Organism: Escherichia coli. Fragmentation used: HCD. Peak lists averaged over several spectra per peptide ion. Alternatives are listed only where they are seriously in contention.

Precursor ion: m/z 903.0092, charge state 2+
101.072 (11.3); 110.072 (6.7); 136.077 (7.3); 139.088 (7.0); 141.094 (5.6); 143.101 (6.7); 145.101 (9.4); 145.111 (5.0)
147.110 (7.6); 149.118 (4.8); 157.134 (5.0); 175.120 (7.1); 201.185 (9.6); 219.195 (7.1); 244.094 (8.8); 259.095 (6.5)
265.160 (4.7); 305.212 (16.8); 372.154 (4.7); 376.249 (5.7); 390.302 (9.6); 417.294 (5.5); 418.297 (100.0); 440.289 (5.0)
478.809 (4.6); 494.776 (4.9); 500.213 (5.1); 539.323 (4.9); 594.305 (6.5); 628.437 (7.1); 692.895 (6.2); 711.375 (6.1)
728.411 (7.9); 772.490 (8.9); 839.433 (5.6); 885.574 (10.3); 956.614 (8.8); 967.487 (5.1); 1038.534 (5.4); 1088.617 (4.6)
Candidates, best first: {"[iTRAQ8plex]-IPISGIAGDQQAALF": "90%"}
Modifications: an iTRAQ 8-plex tag on the N-terminus
Monoisotopic mass: 1804.0038 Da
Intensity explained: 52%
Species: Escherichia coli
Identified fragments: 101.07: imm. Q, 244.09: AGD internal, 305.21: cleaved tag, 372.15: DQQ internal, 390.30: a1, 418.30: b1, 539.32: PISGIA internal, 628.44: b3, 772.49: b5, 885.57: b6, 956.61: b7